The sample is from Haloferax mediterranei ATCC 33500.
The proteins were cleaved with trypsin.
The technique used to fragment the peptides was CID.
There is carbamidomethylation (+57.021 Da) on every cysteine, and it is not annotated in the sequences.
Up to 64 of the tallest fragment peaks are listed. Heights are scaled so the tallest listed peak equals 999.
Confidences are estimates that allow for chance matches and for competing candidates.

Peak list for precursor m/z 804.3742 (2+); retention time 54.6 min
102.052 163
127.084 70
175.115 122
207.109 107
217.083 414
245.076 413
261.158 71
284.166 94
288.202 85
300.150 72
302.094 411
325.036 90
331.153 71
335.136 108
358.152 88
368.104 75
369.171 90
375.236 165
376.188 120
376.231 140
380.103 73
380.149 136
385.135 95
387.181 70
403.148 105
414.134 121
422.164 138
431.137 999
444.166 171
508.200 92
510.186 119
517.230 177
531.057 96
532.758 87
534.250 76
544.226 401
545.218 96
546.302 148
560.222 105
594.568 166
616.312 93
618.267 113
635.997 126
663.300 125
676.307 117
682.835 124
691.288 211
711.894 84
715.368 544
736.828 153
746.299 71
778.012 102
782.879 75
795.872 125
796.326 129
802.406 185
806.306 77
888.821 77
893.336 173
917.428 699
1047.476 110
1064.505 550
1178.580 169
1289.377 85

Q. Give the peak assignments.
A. 288.202 = y2 +IR; 375.236 = y3 +S; 715.368 = y6 +PDQ; 802.406 = y7 +S; 917.428 = y8 +D; 1064.505 = y9 +F; 532.758 = y9^2; 245.076 = b2 +DE; 302.094 = b3 +G; 431.137 = b4 +E; 544.226 = b5 +I; 691.288 = b6 +F; 806.306 = b7 +D; 893.336 = b8 +S; 1047.476 = y9-NH3; 217.083 = a2; 403.148 = a4; 663.300 = a6; 261.158 = int IF; 376.188 = int IFD

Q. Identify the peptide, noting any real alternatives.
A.
#1 DEGEIFDSPDQSIR 90%

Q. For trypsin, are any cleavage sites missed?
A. No site was missed.